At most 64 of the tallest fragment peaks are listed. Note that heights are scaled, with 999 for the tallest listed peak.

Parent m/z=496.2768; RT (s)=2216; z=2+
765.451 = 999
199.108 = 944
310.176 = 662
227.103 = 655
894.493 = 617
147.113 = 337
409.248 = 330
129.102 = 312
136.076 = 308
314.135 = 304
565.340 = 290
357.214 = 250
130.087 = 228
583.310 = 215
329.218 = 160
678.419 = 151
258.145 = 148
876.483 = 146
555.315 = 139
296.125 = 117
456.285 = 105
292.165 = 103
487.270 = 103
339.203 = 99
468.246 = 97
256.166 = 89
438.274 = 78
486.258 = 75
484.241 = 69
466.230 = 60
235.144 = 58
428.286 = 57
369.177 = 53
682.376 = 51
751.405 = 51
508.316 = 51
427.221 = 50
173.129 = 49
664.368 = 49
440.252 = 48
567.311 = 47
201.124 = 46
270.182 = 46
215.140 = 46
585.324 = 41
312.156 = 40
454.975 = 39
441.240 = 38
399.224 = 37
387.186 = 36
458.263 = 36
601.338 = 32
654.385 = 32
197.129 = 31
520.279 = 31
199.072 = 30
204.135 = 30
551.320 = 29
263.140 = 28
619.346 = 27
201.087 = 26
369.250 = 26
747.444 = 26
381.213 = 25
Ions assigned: 147.113 y1 +K; 310.176 y2 +Y; 409.248 y3 +V; 508.316 y4 +V; 565.340 y5 +G; 678.419 y6 +L; 765.451 y7 +S; 894.493 y8 +E; 227.103 b2 +PE; 314.135 b3 +S; 427.221 b4 +L; 484.241 b5 +G; 583.310 b6 +V; 682.376 b7 +V; 129.102 y1-H2O; 130.087 y1-NH3; 292.165 y2-H2O; 747.444 y7-H2O; 876.483 y8-H2O; 296.125 b3-H2O; 466.230 b5-H2O; 664.368 b7-H2O; 199.108 a2; 399.224 a4; 555.315 a6; 654.385 a7; 487.270 prec-H2O^2; 173.129 SL-CO internal; 201.124 SL internal; 235.144 VY-CO internal; 256.166 GVV internal; 258.145 SLG internal; 263.140 VY internal; 270.182 LGV internal; 357.214 SLGV internal; 369.250 LGVV internal; 387.186 ESLG internal; 136.076 immonium Y
Putative IDs:
1. PESLGVVYK 0.99
Mods: none
Formula: C46H74N10O14
Precursor error: +0.5 ppm
Cleavages seen: 8 of 8
Protein: E3 ubiquitin-protein ligase RNF113A (RNF113A, O15541)
Position in protein: 93-101
Neutral mass: 990.539 Da
Residues whose order the peaks leave open: none

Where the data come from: The analysed material came from Homo sapiens. Fragmentation method: HCD.